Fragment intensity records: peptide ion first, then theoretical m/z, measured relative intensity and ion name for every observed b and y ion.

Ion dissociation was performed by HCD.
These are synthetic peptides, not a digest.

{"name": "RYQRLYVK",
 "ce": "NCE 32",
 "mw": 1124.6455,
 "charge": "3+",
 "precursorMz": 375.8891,
 "x": [147.113,246.181,302.669,320.172,359.211,409.245,440.743,448.230,490.277,522.329,717.415,880.479],
 "ab": [28.0,5.0,71.0,7.0,50.0,4.0,100.0,6.0,20.0,2.0,2.0,10.0],
 "ann": ["y1","y2","b4++","b2","b5++","y3","b6++","b3","b7++","y4","b5","b6"]}

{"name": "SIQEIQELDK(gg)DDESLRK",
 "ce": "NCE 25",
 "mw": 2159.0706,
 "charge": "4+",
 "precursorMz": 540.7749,
 "x": [147.113,201.123,252.169,303.214,316.690,329.182,444.897,458.225,503.330,530.597,552.786,568.292,571.309,610.299,611.306,632.373,653.992,666.841,731.363,747.400,795.392,828.410,851.934,862.427,916.455],
 "ab": [5.0,77.0,3.0,4.0,7.0,15.0,8.0,21.0,5.0,12.0,27.0,31.0,12.0,72.0,22.0,7.0,91.0,65.0,100.0,8.0,64.0,10.0,53.0,6.0,13.0],
 "ann": ["y1","b2","y4++","y2","y5++","b3","y10+++","b4","y4","y12+++","y8++","y13+++","b5","y9++","y14+++","y5","y15+++","y10++","y11++","y6","y12++","b7","y13++","y7","y14++"]}

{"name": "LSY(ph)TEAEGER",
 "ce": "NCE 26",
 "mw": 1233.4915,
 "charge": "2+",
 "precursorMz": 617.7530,
 "x": [175.119,201.123,304.162,361.183,444.153,490.226,517.695,545.201,561.211,674.243,690.305,745.280,791.353,874.323,931.344,1034.383,1060.387,1121.415],
 "ab": [20.0,47.0,4.0,46.0,25.0,31.0,6.0,16.0,80.0,10.0,48.0,6.0,81.0,4.0,1.0,100.0,4.0,72.0],
 "ann": ["y1","b2","y2","y3","b3","y4","y8++","b4","y9++","b5","y6","b6","y7","b7","b8","y8","b9","y9"]}

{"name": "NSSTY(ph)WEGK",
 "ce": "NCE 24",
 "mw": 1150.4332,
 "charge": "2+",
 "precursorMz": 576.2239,
 "x": [147.113,202.082,204.134,289.114,333.177,432.170,475.686,519.202,633.192,762.286,819.271,863.333,948.313,950.366,1037.398],
 "ab": [4.0,58.0,21.0,4.0,7.0,7.0,15.0,16.0,2.0,29.0,1.0,54.0,3.0,100.0,10.0],
 "ann": ["y1","b2","y2","b3","y3","y6++","y7++","y8++","b5","y5","b6","y6","b7","y7","y8"]}

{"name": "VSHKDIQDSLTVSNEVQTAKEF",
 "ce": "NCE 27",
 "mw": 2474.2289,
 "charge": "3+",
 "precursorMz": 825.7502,
 "x": [166.086,187.108,324.167,423.224,462.233,494.261,505.749,562.291,576.780,595.309,612.815,662.349,680.373,705.865,723.367,762.886,808.431,822.436,827.408,876.942,923.458,940.971,951.478,991.495,1010.490,1027.013,1065.521,1091.061,1123.574,1152.553,1155.582,1224.622,1251.622,1323.690,1352.669],
 "ab": [24.4,11.1,11.1,66.7,17.8,35.5,48.9,55.6,13.3,64.5,84.4,37.8,15.6,28.9,37.8,11.1,24.4,35.5,55.6,24.4,28.9,15.6,17.8,13.3,22.2,33.3,42.2,17.8,26.7,100.0,31.1,26.7,33.3,26.7,40.0],
 "ann": ["y1","b2","b3","y3","b8++","y4","b9++","b10++","y10++","y5","b11++","b12++","b6","b13++","y6","b14++","b7","y7","b15++","b16++","b8","b17++","y8","b18++","b9","b19++","y9","b20++","b10","y10","b21++","b11","y11","b12","y12"]}

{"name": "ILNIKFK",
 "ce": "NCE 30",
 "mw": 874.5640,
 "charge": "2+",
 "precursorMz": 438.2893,
 "x": [147.113,227.175,294.181,341.218,381.747,422.276,535.360,649.403,762.487],
 "ab": [13.0,13.0,13.0,11.0,14.0,14.0,14.0,100.0,57.0],
 "ann": ["y1","b2","y2","b3","y6++","y3","y4","y5","y6"]}